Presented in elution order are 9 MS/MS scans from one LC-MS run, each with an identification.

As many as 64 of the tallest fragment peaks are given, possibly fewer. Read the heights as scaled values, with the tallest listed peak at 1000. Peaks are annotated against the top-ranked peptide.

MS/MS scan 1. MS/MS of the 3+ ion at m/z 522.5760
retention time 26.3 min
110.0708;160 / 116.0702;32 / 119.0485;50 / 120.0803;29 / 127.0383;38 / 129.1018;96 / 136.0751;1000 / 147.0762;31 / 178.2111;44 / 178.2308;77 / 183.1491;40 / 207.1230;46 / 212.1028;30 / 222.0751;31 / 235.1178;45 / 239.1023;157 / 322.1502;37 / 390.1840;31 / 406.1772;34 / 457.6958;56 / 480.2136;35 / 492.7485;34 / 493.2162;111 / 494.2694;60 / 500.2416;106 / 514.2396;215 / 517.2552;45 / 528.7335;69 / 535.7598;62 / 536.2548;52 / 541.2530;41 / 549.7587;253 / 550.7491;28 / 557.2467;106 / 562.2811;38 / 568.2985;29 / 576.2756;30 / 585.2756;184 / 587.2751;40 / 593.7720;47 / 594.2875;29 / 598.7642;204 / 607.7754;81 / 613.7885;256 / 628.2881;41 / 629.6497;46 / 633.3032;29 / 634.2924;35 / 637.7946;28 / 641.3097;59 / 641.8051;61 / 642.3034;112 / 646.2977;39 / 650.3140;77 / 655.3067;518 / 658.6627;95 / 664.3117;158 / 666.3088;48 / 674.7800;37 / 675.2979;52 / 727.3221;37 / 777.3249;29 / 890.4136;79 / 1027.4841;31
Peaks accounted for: immonium H (110.0708); immonium Y (136.0751); a2 (183.1491); int. PGG (212.1028); y2 (239.1023); b10++ (514.2396); b11++ (549.7587); b12-H2O++ (576.2756); b12++ (585.2756); b13++ (613.7885); b7 (634.2924); b14-H2O++ (655.3067); b14++ (664.3117); b9 (890.4136)
First choice: LPGGHGDQQHAAGTYG
Estimated confidence: 90%
Modifications: none

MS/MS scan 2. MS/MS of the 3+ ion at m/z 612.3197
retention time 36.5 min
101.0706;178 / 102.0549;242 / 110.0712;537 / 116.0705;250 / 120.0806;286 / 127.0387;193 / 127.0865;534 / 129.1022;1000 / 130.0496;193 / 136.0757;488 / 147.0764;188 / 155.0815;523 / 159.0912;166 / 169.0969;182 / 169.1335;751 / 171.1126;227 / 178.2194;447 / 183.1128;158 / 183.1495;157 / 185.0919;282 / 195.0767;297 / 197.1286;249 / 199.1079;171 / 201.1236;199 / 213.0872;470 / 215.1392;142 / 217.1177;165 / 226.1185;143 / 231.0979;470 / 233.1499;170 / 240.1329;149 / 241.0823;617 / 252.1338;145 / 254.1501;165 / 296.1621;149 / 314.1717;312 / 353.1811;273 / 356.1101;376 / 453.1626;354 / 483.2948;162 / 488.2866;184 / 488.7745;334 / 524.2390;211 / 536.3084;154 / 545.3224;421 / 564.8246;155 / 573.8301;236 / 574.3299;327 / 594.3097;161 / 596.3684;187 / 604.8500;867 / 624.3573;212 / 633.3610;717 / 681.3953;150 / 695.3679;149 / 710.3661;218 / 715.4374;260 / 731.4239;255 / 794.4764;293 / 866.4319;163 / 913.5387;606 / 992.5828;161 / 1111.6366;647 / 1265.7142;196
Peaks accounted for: a1 (102.0549); y2-H2O (215.1392); a2 (231.0979); y2 (233.1499); b2-H2O (241.0823); int. GPP (252.1338); int. PVG (254.1501); int. PPT (296.1621); int. GPPT (353.1811); b3-H2O (356.1101); b4-H2O (453.1626); int. PKEK (483.2948); y11++ (604.8500); y12-H2O++ (624.3573); y12++ (633.3610); int. PTPKEK (681.3953); y6 (715.4374); y14++ (731.4239); y8 (913.5387); y10 (1111.6366); y12 (1265.7142)
First choice: EEDPVGPPTPTPKEKIT
Estimated confidence: 90%
Modifications: none

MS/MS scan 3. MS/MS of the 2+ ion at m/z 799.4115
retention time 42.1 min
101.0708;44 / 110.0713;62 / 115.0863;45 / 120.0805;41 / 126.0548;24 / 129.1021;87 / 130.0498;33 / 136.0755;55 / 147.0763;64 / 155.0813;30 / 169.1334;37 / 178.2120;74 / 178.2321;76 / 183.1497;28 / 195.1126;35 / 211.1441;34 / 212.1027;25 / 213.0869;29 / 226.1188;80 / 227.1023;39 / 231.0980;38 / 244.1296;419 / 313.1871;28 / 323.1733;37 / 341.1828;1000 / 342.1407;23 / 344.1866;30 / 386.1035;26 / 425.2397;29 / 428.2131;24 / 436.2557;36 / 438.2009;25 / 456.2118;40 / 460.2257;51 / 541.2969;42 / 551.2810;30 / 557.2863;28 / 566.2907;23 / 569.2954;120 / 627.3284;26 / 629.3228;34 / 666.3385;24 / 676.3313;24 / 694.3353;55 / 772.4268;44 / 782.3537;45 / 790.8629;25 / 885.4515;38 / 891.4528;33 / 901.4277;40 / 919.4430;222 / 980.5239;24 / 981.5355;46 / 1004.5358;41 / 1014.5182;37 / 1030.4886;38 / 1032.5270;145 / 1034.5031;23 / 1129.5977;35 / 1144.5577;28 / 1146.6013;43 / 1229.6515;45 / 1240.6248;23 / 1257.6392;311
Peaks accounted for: immonium Q (101.0708); immonium H (110.0713); immonium F (120.0805); y1-NH3 (130.0498); y1 (147.0763); a2 (183.1497); int. PP (195.1126); b2 (211.1441); y2-H2O (226.1188); y2-NH3 (227.1023); y2 (244.1296); y3-H2O (323.1733); y3 (341.1828); b4 (436.2557); int. PQPPH (557.2863); y5 (566.2907); b11++ (629.3228); y12++ (694.3353); b8 (885.4515); a9 (1004.5358); b9-H2O (1014.5182); b9 (1032.5270); y10-H2O (1144.5577); a11 (1229.6515); b11 (1257.6392)
First choice: LPQPPHQSFPQPPQ
Estimated confidence: 98%
Modifications: none

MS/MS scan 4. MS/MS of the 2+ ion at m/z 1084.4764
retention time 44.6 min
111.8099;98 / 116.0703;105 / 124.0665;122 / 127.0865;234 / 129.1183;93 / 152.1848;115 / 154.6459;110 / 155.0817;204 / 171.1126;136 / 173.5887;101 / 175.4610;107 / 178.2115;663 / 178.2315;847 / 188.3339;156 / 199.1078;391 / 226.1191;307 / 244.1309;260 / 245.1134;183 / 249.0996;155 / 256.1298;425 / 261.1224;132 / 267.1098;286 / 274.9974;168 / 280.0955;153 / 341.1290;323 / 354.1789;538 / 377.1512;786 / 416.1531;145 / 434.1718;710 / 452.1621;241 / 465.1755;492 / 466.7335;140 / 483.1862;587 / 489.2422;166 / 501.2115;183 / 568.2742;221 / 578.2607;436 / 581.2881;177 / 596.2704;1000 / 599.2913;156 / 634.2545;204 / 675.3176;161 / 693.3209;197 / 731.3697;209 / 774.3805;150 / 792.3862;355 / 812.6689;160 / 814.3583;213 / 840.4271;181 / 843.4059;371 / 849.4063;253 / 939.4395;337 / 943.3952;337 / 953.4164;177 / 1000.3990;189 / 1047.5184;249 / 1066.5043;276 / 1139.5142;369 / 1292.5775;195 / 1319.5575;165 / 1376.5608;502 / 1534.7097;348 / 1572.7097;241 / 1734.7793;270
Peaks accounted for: int. GP-CO (127.0865); int. GP (155.0817); int. PT-CO (171.1126); int. PT (199.1078); b2-H2O (249.0996); int. GPT (256.1298); b2 (267.1098); y2 (280.0955); y3 (377.1512); y4-H2O (416.1531); y4 (434.1718); b4-H2O (465.1755); b4 (483.1862); int. PTGGMG (501.2115); a5 (568.2742); b5-H2O (578.2607); b12++ (581.2881); b5 (596.2704); y6 (634.2545); b14++ (675.3176); b6 (693.3209); b7-H2O (774.3805); b7 (792.3862); b8 (849.4063); b10 (1047.5184); b13 (1292.5775); y14 (1319.5575); y15 (1376.5608); b16 (1534.7097); b18 (1734.7793)
First choice: EHTDLPVGPTGGMGGQAEGPTC(cam)
Estimated confidence: 99%
Modifications: carbamidomethylation on C22

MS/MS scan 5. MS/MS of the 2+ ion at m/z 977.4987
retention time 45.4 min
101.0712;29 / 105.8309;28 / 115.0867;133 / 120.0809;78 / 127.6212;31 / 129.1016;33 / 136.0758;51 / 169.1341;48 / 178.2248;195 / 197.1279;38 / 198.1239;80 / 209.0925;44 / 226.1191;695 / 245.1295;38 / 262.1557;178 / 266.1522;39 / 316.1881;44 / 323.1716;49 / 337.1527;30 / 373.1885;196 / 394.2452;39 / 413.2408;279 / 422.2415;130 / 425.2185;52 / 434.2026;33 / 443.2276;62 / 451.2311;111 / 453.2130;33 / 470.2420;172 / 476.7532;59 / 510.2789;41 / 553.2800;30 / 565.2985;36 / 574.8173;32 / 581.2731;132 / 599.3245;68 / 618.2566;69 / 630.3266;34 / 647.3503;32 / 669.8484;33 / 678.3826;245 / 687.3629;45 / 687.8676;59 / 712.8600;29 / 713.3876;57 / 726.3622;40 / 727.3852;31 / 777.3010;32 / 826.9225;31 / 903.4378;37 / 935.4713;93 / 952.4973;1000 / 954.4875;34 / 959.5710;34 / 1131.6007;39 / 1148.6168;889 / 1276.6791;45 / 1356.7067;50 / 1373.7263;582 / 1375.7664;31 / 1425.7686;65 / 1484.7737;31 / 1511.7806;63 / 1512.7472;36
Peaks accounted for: immonium Q (101.0712); immonium F (120.0809); int. PV-CO (169.1341); int. PV (197.1279); int. PQ-CO (198.1239); b2 (209.0925); int. PQ (226.1191); int. PF (245.1295); int. PQP (323.1716); int. FPQ (373.1885); int. PQPV (422.2415); y4-H2O (425.2185); y4 (443.2276); int. PQPQ (451.2311); b4 (453.2130); int. PFPQ (470.2420); y8++ (476.7532); int. PQQR (510.2789); a5 (553.2800); y10++ (574.8173); b5 (581.2731); y5 (599.3245); y11-NH3++ (630.3266); int. PQPQPV (647.3503); y12++ (687.3629); y12++ isotope (687.8676); y6 (727.3852); b8 (903.4378); y8-NH3 (935.4713); y8 (952.4973); y10-NH3 (1131.6007); y10 (1148.6168); y11 (1276.6791); y12-NH3 (1356.7067); y12 (1373.7263); y13-NH3 (1484.7737); b13 (1511.7806)
First choice: (pyro)-QPFPQPQPVPQQRPQQA
Estimated confidence: 99%
Modifications: cyclisation to pyroglutamate on the N-terminus
Species: Hordeum vulgare

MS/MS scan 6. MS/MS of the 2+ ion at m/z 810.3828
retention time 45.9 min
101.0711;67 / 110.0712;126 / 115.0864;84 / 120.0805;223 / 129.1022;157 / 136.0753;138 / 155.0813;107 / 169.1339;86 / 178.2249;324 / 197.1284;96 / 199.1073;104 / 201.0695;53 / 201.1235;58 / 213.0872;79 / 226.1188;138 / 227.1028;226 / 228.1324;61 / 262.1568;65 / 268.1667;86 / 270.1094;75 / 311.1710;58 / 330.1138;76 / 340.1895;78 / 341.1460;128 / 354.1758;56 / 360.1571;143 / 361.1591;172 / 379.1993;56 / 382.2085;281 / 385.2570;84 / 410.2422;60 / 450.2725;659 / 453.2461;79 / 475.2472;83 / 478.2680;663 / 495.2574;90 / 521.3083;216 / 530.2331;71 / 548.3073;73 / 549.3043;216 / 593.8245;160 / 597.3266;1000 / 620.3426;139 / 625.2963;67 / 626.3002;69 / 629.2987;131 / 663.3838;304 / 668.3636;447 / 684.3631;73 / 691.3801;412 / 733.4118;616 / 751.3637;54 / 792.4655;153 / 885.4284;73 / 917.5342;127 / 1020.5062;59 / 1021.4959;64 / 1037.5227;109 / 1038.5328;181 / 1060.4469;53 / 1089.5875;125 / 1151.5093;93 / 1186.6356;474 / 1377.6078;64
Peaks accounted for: immonium H (110.0712); y3 (385.2570); y11++ (593.8245); y6 (733.4118); y8 (917.5342); y10 (1089.5875); y11 (1186.6356)
First choice: DSC(cam)APGDALPHNPLR
Estimated confidence: 90%
Modifications: carbamidomethylation on C3
Species: Hordeum vulgare

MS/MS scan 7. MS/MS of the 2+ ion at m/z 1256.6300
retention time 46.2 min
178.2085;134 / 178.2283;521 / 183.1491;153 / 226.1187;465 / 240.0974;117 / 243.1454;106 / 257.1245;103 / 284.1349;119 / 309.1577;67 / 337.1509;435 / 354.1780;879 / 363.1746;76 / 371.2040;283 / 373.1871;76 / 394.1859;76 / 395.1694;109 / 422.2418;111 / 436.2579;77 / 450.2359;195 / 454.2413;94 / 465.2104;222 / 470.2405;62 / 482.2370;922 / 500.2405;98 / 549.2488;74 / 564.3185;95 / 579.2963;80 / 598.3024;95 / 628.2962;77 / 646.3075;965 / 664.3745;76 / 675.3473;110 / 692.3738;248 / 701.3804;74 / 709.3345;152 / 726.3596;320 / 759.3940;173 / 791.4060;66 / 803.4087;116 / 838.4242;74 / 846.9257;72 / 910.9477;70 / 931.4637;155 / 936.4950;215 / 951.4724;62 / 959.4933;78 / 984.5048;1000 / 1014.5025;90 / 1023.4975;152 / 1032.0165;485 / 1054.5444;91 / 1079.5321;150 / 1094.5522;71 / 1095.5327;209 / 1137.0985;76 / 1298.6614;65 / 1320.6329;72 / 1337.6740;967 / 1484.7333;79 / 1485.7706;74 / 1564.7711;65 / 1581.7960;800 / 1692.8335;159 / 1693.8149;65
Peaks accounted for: int. QP (226.1187); b2 (240.0974); int. QQ (257.1245); y2 (284.1349); a3 (309.1577); b3 (337.1509); int. PQQ (354.1780); int. QPF (373.1871); y3-H2O (394.1859); y3-NH3 (395.1694); a4 (422.2418); int. QPLP (436.2579); b4 (450.2359); int. QPFP (470.2405); int. PQQQ (482.2370); int. PHQH (500.2405); y4 (549.2488); int. PLPQQ (564.3185); int. PFPQQ (598.3024); y5 (646.3075); b6 (675.3473); int. PLPQQQ (692.3738); int. PQQQPF (726.3596); y6 (759.3940); y13++ (791.4060); b7 (803.4087); y14-NH3++ (846.9257); y15-NH3++ (910.9477); b8 (931.4637); y8 (984.5048); y17-NH3++ (1023.4975); y17++ (1032.0165); y9-NH3 (1095.5327); y19++ (1137.0985); y11-NH3 (1320.6329); y11 (1337.6740); y12 (1484.7333); y13-NH3 (1564.7711); y13 (1581.7960); y14-NH3 (1692.8335)
First choice: (pyro)-QQPLPQQQPFPQQPQLPHQHQ
Estimated confidence: 99%
Modifications: cyclisation to pyroglutamate on the N-terminus
Species: Hordeum vulgare

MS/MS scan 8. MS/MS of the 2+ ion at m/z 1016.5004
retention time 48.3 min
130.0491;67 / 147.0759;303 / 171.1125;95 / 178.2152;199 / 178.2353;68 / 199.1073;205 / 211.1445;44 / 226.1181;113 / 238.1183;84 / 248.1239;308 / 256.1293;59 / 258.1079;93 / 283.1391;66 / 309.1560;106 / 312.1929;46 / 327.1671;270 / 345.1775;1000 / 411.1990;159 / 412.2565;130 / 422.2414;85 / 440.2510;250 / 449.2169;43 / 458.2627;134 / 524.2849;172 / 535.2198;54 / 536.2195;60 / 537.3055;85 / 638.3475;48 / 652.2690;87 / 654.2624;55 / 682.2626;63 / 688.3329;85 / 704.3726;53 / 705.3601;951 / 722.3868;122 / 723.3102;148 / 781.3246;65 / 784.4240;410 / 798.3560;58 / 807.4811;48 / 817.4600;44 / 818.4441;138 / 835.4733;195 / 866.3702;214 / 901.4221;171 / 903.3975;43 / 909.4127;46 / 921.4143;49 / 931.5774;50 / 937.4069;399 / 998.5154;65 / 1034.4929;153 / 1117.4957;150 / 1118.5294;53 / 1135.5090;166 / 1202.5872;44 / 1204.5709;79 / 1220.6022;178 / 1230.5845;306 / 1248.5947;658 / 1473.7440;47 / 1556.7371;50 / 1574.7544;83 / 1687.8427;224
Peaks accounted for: y1-NH3 (130.0491); y1 (147.0759); int. PT-CO (171.1125); int. PT (199.1073); int. IP (211.1445); int. PGT-H2O (238.1183); y2 (248.1239); int. PGT (256.1293); int. PTI (312.1929); y3-H2O (327.1671); y3 (345.1775); y4-H2O (440.2510); b4 (449.2169); y4 (458.2627); int. PGTALP (537.3055); y8 (784.4240); b9 (866.3702); a10 (909.4127); b10 (937.4069); b12-H2O (1117.4957); b12 (1135.5090); a13 (1220.6022); b13-H2O (1230.5845); b13 (1248.5947); b17-H2O (1556.7371); b17 (1574.7544); b18 (1687.8427)
First choice: DVPHGSGTDAPTIPGTALPTQ
Estimated confidence: 90%
Modifications: none
Species: Hordeum vulgare

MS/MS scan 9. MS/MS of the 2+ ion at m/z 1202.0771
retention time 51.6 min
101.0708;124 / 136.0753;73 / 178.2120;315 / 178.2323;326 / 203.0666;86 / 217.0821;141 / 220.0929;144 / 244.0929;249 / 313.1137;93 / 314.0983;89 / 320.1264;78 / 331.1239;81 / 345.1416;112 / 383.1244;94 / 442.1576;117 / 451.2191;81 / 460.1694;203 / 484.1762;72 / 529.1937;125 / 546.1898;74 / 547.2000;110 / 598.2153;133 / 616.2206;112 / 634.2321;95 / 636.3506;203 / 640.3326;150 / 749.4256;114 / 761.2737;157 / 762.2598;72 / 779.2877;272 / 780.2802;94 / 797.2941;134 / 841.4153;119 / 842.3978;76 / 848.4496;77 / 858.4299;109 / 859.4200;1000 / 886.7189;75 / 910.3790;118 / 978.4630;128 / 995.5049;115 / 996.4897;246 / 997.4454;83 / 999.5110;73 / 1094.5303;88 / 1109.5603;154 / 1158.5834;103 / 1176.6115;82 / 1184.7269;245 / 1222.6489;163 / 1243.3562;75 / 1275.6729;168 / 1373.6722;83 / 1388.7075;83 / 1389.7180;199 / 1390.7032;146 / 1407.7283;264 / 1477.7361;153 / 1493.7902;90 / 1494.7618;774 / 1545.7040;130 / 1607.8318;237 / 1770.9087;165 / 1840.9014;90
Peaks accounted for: immonium Q (101.0708); immonium Y (136.0753); y2-NH3 (203.0666); b2 (217.0821); y2 (220.0929); int. QDS-H2O (313.1137); int. QDS (331.1239); b3 (345.1416); b4-H2O (442.1576); int. SSYI (451.2191); b4 (460.1694); b5-H2O (529.1937); b5 (547.2000); b6-H2O (616.2206); b6 (634.2321); b7-H2O (779.2877); b7 (797.2941); y9-NH3 (841.4153); y9 (858.4299); b8 (910.3790); y10-NH3 (978.4630); y10 (995.5049); y14-NH3 (1389.7180); y15 (1493.7902); b14 (1545.7040)
First choice: SEQDSSYISGQILHPNGGTIVNS
Estimated confidence: 90%
Modifications: none
Species: Hordeum vulgare

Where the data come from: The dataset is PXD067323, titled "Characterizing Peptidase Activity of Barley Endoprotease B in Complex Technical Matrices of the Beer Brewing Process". Organisms in this study: Hordeum vulgare subsp. vulgare and Komagataella phaffii. The study characterises the cleavage specificity of recombinant barley endoprotease B, secreted by Komagataella phaffii, in four brewing matrices (raw barley, malt, wort and beer). Matrix extracts were incubated in triplicate with the enzyme or with water as a reference. Released peptides were analysed by peptidomics to derive cleavage motifs and gluten peptide hydrolysis. Prep note: protease digestion skipped. Spectra were acquired by HCD fragmentation; the instrument was Orbitrap Fusion Lumos.